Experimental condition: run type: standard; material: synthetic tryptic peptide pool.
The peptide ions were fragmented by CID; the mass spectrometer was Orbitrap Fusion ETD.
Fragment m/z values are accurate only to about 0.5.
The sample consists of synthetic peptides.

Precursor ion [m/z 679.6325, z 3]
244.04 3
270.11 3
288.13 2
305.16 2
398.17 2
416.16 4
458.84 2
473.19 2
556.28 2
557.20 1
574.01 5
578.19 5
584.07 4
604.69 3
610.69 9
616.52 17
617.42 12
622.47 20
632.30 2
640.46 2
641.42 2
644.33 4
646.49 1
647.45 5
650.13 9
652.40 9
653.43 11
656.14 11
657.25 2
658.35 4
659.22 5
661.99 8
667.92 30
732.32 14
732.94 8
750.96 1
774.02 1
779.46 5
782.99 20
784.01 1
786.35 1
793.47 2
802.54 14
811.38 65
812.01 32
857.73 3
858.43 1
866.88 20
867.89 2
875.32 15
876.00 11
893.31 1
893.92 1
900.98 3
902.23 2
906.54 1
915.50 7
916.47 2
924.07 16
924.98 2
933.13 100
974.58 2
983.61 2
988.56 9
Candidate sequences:
- ATDQGTTESTEHM(+15.99)GQNVSK	0.99
Calculated monoisotopic mass: 2035.8753 Da | Precursor mass error: +0.2 ppm | Intensity explained: 54% | Bond coverage: 8 of 18 | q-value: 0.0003 | Residues the ladder does not order: T6-E11, G14-K19
Annotation: 632.30 (y(6)) | 779.46 (y(7)) | 458.84 (y(8)++) | 782.99 (y(14)++) | 811.38 (y(15)++) | 875.32 (y(16)++) | 584.07 (y(16)+++) | 933.13 (y(17)++) | 622.47 (y(17)+++) | 983.61 (y(18)++) | 656.14 (y(18)+++) | 416.16 (b(4)) | 802.54 (y(15)-H2O++) | 924.07 (y(17)-H2O++) | 270.11 (b(3)-H2O) | 658.35 (b(7)-NH3) | 866.88 (y(16)-NH3++ or y(16)-H2O++)